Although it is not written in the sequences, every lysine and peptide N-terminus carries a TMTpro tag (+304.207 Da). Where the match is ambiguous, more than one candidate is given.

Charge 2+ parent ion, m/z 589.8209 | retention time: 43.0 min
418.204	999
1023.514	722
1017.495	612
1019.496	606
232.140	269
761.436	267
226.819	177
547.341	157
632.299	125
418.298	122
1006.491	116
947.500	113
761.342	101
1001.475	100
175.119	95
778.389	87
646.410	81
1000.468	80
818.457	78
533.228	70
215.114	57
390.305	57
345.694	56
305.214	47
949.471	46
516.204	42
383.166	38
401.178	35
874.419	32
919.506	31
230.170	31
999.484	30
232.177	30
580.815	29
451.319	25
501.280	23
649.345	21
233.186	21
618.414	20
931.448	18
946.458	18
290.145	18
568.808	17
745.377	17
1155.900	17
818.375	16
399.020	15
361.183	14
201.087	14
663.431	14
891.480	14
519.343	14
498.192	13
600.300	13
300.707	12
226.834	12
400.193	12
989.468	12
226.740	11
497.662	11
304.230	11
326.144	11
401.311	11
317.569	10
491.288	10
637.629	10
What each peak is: 175.119 = y1; 232.140 = y2; 361.183 = y3; 418.204 = y4; 533.228 = y5; 632.299 = y6; 761.342 = y7; 418.298 = b1; 547.341 = b2; 646.410 = b3; 761.436 = b4; 818.457 = b5; 947.500 = b6; 215.114 = y2-NH3; 400.193 = y4-H2O; 401.178 = y4-NH3; 516.204 = y5-NH3; 390.305 = a1; 519.343 = a2; 618.414 = a3; 919.506 = a6; 580.815 = precursor-H2O^2; 305.214 = intact tag
Candidates, best first:
#1 IEVN[Deamidated]GEGR - 99%
Modified residues: deamidation on N4 | Elemental formula: C43[13C]7H84N12[15N]2O18 | Cleavages seen: 7 of 7 | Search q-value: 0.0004 | Neutral mass: 1177.627 Da | Residues whose order the peaks leave open: none

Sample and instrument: The proteins had been digested by trypsin. Instrument for these spectra: Orbitrap Fusion Lumos.